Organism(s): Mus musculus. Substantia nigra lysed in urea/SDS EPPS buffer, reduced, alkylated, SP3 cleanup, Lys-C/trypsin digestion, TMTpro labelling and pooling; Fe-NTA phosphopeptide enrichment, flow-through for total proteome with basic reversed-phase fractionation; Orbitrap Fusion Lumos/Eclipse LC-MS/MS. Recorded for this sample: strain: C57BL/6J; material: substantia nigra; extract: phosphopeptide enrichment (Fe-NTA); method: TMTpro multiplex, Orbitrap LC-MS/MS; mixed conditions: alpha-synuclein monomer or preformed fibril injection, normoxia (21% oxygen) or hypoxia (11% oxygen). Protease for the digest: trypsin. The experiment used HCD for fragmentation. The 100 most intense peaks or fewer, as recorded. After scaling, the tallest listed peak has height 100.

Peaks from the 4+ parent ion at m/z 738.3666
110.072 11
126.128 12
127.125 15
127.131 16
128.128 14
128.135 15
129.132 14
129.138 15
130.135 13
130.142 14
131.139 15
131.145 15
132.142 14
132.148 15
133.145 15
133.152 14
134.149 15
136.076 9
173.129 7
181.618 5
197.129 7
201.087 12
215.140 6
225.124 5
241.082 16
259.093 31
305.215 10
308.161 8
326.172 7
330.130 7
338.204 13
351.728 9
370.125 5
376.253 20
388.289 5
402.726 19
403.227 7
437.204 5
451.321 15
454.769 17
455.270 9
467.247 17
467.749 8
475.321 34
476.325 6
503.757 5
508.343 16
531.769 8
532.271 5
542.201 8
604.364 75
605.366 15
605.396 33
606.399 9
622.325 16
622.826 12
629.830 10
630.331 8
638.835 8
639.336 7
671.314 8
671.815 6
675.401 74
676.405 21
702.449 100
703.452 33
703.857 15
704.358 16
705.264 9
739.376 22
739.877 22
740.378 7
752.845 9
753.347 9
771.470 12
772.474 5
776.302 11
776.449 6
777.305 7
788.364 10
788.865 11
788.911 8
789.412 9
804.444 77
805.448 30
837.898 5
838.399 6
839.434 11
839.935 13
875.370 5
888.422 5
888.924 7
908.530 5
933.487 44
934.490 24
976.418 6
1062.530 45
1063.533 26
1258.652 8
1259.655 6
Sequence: [TMTpro]-AVEAEEELTVAYGYDHS[Phospho]PPGK[TMTpro]
Certainty: 99%
Modifications: a TMTpro tag on the N-terminus, phosphorylation on S17 and a TMTpro tag on K21
Monoisotopic mass: 2949.4294 Da
Error: +2.7 ppm
Explained intensity: 84%
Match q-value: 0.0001
From protein: Histone-lysine N-methyltransferase SETD7 (Setd7, Q8VHL1)
Residues: 324-344
Taxon: Mus musculus
Residues the ladder does not order: G13-D15, H16-S17
Fragment matches: y1 at 451.321, y2 at 508.343, y3 at 605.396, y4 at 702.449, y4²⁺ at 351.728, y6²⁺ at 503.757, y9²⁺ at 671.314, y10²⁺ at 752.845, y11²⁺ at 788.364, y12²⁺ at 837.898, y13²⁺ at 888.422, b1 at 376.253, b2 at 475.321, b3 at 604.364, b4 at 675.401, b5 at 804.444, b6 at 933.487, b7 at 1062.530, y5-H3PO4 at 771.470, y6-H3PO4 at 908.530, y6-H3PO4²⁺ at 454.769, y9-H3PO4²⁺ at 622.325, y10-H3PO4²⁺ at 703.857, y12-H3PO4²⁺ at 788.911, y13-H3PO4²⁺ at 839.434, b9-H2O at 1258.652, a5 at 776.449, internal-LT-H2O at 197.129, internal-EA at 201.087, internal-LT at 215.140, internal-EE-H2O at 241.082, internal-EE at 259.093, internal-EAE at 330.130, imm. H at 110.072, imm. Y at 136.076, cleaved tag at 305.215, tag reporter at 126.128, tag reporter at 127.125, tag reporter at 127.131, tag reporter at 128.128, tag reporter at 128.135, tag reporter at 129.132, tag reporter at 129.138, tag reporter at 130.135, tag reporter at 130.142, tag reporter at 131.139, tag reporter at 131.145, tag reporter at 132.142, tag reporter at 132.148, tag reporter at 133.145, tag reporter at 133.152, tag reporter at 134.149, y6-H3PO4²⁺ 13C at 455.270, b2 13C at 476.325, b3 13C at 605.366, y3 13C at 606.399, y9-H3PO4²⁺ 13C at 622.826, y9²⁺ 13C at 671.815, b4 13C at 676.405, y4 13C at 703.452, y10-H3PO4²⁺ 13C at 704.358, y10²⁺ 13C at 753.347, y5-H3PO4 13C at 772.474, y11²⁺ 13C at 788.865, y12-H3PO4²⁺ 13C at 789.412, b5 13C at 805.448, y12²⁺ 13C at 838.399, y13-H3PO4²⁺ 13C at 839.935, y13²⁺ 13C at 888.924, b6 13C at 934.490, b7 13C at 1063.533, b9-H2O 13C at 1259.655